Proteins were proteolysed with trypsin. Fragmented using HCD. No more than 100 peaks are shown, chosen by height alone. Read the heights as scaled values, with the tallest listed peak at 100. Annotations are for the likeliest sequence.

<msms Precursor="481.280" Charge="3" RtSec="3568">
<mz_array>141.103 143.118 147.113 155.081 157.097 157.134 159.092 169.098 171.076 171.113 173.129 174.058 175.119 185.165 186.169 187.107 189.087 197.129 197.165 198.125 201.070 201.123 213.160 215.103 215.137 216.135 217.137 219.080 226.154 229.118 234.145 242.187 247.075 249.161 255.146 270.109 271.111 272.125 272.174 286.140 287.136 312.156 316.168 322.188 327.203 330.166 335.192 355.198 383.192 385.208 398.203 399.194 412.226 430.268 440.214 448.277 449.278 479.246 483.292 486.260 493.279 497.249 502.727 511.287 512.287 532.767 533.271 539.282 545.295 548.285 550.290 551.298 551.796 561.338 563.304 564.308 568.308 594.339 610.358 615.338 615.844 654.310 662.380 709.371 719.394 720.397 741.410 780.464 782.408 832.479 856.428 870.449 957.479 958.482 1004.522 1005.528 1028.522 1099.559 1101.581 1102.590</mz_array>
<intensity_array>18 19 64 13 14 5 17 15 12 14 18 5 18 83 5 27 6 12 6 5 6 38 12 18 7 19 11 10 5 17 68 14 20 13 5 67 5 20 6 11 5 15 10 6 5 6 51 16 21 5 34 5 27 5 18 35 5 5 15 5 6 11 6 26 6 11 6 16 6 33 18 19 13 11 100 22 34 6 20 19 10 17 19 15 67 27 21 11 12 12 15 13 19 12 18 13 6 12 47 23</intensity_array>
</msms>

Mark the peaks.
y1 (147.113); y2 (234.145); y3 (335.192); y4 (448.277); y5 (563.304); y6 (662.380); y7 (719.394); y8 (832.479); y10 (1004.522); y11 (1101.581); y11^2+ (551.298); y12^2+ (615.338); b2 (213.160); b6 (610.358); b8 (780.464); y2-H2O (216.135); y3-H2O^2+ (159.092); y4-H2O (430.268); y5-H2O (545.295); a2 (185.165); internal LG-CO (143.118); internal PG (155.081); internal GV (157.097); internal TS-H2O (171.076); internal LG (171.113); internal VD-CO (187.107); internal TS (189.087); internal LT-H2O (197.129); internal DL-CO (201.123); internal VD (215.103); internal LT (215.137); internal KP (226.154); internal DL (229.118); internal IK (242.187); internal PGD (270.109); internal GVD (272.125); internal GDL (286.140); internal DLT-H2O (312.156); internal DLT (330.166); internal PGDL (383.192); internal DLGV (385.208); internal KPGD (398.203); internal PGDLG (440.214); internal PGDLGV (539.282); a2 iso1 (186.169); internal PGD iso1 (271.111); y4 iso1 (449.278); y11^2+ iso1 (551.796); y5 iso1 (564.308); y12^2+ iso1 (615.844); y7 iso1 (720.397); y10 iso1 (1005.528); y11 iso1 (1102.590)

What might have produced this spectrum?
VIKPGDLGVDLTSK - 0.99